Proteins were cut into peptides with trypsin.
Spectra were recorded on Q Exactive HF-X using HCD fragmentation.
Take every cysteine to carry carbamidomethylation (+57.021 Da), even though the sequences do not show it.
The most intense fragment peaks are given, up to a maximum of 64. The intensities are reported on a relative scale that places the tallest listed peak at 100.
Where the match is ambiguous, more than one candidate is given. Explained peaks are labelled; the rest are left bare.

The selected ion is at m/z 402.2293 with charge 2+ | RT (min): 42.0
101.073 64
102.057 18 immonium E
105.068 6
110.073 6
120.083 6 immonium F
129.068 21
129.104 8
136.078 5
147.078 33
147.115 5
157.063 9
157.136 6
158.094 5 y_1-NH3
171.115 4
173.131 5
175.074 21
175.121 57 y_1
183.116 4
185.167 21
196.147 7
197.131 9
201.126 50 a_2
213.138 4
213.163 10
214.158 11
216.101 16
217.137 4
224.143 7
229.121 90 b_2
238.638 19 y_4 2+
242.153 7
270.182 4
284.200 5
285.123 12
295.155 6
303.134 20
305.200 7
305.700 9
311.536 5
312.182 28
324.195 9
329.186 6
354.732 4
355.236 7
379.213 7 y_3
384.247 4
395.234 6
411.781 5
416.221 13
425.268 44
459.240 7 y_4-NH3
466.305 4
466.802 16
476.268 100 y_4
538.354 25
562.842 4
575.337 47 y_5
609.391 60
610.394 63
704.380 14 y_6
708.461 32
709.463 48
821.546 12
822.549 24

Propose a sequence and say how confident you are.
VEVPFGR (prob. 99%)

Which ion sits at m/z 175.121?
m/z 175.121 is identified as y_1, representing the last residue (R), charge 1+.

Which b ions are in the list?
b2.

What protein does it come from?
Replication restart protein PriA (priA, A0AAW9K0J3, Carnobacterium maltaromaticum), residues 38 to 44.